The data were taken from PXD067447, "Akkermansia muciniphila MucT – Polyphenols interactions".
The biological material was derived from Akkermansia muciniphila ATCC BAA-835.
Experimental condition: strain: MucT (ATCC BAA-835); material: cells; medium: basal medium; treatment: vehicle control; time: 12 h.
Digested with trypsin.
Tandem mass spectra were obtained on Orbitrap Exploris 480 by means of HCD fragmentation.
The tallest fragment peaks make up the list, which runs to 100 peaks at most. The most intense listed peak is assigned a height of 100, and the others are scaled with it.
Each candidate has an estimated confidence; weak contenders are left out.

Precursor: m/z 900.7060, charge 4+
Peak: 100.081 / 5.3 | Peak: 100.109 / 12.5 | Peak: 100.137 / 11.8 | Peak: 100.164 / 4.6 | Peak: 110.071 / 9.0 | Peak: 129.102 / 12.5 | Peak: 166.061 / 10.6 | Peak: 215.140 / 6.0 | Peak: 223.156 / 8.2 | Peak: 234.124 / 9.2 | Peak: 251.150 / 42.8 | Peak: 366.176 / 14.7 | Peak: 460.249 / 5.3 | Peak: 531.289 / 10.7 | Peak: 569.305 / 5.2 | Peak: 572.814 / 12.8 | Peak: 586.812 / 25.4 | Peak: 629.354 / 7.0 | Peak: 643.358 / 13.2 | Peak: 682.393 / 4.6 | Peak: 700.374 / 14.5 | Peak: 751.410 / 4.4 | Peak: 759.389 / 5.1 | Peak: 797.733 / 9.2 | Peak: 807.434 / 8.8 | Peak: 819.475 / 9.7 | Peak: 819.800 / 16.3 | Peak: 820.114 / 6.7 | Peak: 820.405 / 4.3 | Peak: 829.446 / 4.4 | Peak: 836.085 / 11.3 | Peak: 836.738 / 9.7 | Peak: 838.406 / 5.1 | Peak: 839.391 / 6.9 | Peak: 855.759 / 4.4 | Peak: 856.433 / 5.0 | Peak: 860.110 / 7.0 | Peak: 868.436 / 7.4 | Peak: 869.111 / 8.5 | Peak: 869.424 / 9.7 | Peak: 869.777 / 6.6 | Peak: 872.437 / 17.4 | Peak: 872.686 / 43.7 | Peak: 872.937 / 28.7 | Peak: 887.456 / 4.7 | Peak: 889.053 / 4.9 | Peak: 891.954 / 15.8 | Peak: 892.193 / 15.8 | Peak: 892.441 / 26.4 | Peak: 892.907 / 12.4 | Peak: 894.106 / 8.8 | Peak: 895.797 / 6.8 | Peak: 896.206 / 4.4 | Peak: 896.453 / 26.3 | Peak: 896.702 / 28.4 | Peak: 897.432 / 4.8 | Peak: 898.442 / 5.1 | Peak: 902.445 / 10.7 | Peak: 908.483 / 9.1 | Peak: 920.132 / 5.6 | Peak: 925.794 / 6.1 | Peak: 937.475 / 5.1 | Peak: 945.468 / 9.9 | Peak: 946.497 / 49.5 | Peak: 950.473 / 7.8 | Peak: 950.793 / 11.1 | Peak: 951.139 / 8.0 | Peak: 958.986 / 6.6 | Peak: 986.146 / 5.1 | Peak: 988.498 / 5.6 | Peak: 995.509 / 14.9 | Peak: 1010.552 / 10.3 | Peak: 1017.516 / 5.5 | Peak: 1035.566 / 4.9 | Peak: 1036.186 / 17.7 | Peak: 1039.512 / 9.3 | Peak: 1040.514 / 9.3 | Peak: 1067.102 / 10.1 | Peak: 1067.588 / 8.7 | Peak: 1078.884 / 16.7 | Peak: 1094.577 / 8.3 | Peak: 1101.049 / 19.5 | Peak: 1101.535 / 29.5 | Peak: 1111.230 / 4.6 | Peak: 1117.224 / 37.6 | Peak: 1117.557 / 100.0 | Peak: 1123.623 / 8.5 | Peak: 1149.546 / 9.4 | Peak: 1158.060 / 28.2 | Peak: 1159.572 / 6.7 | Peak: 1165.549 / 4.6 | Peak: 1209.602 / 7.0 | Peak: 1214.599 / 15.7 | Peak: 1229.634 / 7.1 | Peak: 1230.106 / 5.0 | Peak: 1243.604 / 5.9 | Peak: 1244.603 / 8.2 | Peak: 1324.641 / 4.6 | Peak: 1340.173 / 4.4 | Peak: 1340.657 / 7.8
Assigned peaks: 460.249 y4, 531.289 y5 +A, 807.434 y7 +YL, 908.483 y8 +T, 995.509 y9 +S, 1094.577 y10 +V, 1209.602 y11 +D, 1324.641 y12 +D, 945.468 y17++, 1101.049 y20++ +PVD, 1158.060 y21++ +N, 1214.599 y22++ +I, 855.759 y23+++ +H, 1340.173 y25++ +GG, 950.473 y27+++ +GI, 1036.186 y30+++ +GSI, 1078.884 y31+++ +K, 1117.224 y32+++ +D, 872.437 y33++++ +H, 251.150 b2 +LH, 366.176 b3 +D, 751.410 b7, 1035.566 b11, 586.812 b12++ +H, 643.358 b13++ +I, 700.374 b14++ +N, 759.389 b22+++, 797.733 b23+++ +D, 836.085 b24+++ +D, 869.111 b25+++ +V, 986.146 b28+++ +STY, 1149.546 y21-NH3++, 1244.603 b24-H2O++, 223.156 a2, 896.206 prec-H2O++++, 896.453 prec-NH3++++, 110.071 imm H, 872.686 y33++++ 13C, 872.937 y33++++ 13C2, 896.702 prec-NH3++++ 13C, 1117.557 y32+++ 13C
Assignment: LHDKGSIGIGGHINPVDRQSGHDDVSTYLAGVER (99%)
Modifications: none
Calculated monoisotopic mass: 3598.7877 Da
Mass error: +2.0 ppm
Taxon: Akkermansia muciniphila